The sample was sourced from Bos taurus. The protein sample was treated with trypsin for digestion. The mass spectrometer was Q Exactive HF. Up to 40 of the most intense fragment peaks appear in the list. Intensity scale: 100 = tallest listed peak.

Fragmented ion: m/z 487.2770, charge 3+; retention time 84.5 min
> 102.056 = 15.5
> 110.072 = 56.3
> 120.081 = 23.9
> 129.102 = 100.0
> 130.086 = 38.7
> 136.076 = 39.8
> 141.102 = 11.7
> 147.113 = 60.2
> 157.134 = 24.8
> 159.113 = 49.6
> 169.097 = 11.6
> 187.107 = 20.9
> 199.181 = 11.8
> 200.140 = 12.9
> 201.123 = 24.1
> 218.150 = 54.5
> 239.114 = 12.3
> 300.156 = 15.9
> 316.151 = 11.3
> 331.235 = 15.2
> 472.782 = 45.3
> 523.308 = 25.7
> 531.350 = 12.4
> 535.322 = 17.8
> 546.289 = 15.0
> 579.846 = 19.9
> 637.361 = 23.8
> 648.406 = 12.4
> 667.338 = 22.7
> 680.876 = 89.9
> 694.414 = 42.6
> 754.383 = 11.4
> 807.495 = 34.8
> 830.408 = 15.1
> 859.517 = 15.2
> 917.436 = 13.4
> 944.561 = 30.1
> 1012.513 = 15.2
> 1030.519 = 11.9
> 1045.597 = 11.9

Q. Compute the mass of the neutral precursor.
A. That works out to 1458.809 Da: (m/z − 1.00728) × 3.

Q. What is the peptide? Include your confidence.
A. VSDLTHLYSLLAK
Probability correct: 0.99

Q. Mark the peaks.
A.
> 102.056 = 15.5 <n/a>
> 110.072 = 56.3 <imm H>
> 120.081 = 23.9 <n/a>
> 129.102 = 100.0 <y1-18>
> 130.086 = 38.7 <y1-17>
> 136.076 = 39.8 <imm Y>
> 141.102 = 11.7 <n/a>
> 147.113 = 60.2 <y1>
> 157.134 = 24.8 <n/a>
> 159.113 = 49.6 <a2>
> 169.097 = 11.6 <b2-18>
> 187.107 = 20.9 <b2>
> 199.181 = 11.8 <n/a>
> 200.140 = 12.9 <y2-18>
> 201.123 = 24.1 <y2-17>
> 218.150 = 54.5 <y2>
> 239.114 = 12.3 <int(TH)>
> 300.156 = 15.9 <n/a>
> 316.151 = 11.3 <int(SDL)>
> 331.235 = 15.2 <y3>
> 472.782 = 45.3 <y8^2>
> 523.308 = 25.7 <y9^2>
> 531.350 = 12.4 <y5>
> 535.322 = 17.8 <n/a>
> 546.289 = 15.0 <n/a>
> 579.846 = 19.9 <y10^2>
> 637.361 = 23.8 <y11^2>
> 648.406 = 12.4 <n/a>
> 667.338 = 22.7 <n/a>
> 680.876 = 89.9 <y12^2>
> 694.414 = 42.6 <y6>
> 754.383 = 11.4 <n/a>
> 807.495 = 34.8 <y7>
> 830.408 = 15.1 <n/a>
> 859.517 = 15.2 <n/a>
> 917.436 = 13.4 <n/a>
> 944.561 = 30.1 <y8>
> 1012.513 = 15.2 <n/a>
> 1030.519 = 11.9 <n/a>
> 1045.597 = 11.9 <y9>

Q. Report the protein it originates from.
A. ADP-ribosylhydrolase ARH1 (ADPRH, Q32KR8), residues 78 to 90; number of other genes with the same peptide: 1.